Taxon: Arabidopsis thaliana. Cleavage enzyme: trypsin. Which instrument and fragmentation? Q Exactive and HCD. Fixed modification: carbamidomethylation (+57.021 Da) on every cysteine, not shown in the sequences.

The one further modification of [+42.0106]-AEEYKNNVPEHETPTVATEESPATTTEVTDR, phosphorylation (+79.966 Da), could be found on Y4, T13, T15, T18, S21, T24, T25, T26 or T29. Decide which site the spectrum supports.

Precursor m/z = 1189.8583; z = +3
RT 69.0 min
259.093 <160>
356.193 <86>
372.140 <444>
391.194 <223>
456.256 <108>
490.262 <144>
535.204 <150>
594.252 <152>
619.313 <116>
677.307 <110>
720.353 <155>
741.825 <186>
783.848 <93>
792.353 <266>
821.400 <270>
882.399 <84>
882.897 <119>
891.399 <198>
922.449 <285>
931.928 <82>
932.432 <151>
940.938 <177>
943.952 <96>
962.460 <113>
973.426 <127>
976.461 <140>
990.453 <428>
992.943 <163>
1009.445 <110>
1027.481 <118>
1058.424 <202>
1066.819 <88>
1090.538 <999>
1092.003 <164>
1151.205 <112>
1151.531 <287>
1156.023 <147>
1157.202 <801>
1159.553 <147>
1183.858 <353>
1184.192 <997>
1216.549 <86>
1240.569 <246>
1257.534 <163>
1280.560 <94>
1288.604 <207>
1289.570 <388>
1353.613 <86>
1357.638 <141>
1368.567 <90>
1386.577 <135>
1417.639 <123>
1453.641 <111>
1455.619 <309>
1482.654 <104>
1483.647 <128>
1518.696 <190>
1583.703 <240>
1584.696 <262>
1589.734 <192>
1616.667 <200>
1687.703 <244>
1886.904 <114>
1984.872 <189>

With the modification at S21, the peptide reads [+42.0106]-AEEYKNNVPEHETPTVATEES[+79.9663]PATTTEVTDR. What is seen for b20(2+) at 1156.023, y11 at 1257.534 and y12 at 1386.577 fits S21 and does not fit T18. It is S21, and not T24, that fits y8 at 922.449 and y10 at 1090.538. A fit to y7 at 821.400, y8 at 922.449 and y10 at 1090.538 is obtained with S21 and not with T25.

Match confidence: secure, 99%
Fragment assignments: internal EE at 259.093, b3 at 372.140, y3 at 391.194, internal KNNV at 456.256, y4 at 490.262, b4 at 535.204, internal PEHET at 594.252, b11(2+) at 677.307, y6 at 720.353, b12(2+) at 741.825, b13(2+) at 792.353, y7 at 821.400, b15-18(2+) at 882.399, b15-17(2+) at 882.897, y8 at 922.449, b16-18(2+) at 931.928, b16-17(2+) at 932.432, b16(2+) at 940.938, y18-98(2+) at 943.952, a8 at 962.460, b8-17 at 973.426, b17(2+) at 976.461, b8 at 990.453, y18(2+) at 992.943, y10 at 1090.538, b20(2+) at 1156.023, prec-98(3+) at 1157.202, y11-98 at 1159.553, prec-18(3+) at 1183.858, prec-17(3+) at 1184.192, b10 at 1216.549, y23-98(2+) at 1240.569, y11 at 1257.534, y23-18(2+) at 1280.560, y12-98 at 1288.604, y23(2+) at 1289.570, b11 at 1353.613, y12-18 at 1368.567, y12 at 1386.577, y13-98 at 1417.639, b12 at 1482.654, b12 iso1 at 1483.647, y14-98 at 1518.696, b13 at 1583.703, b13 iso1 at 1584.696, y15-98 at 1589.734, y14 at 1616.667, y15 at 1687.703, y18-98 at 1886.904, y18 at 1984.872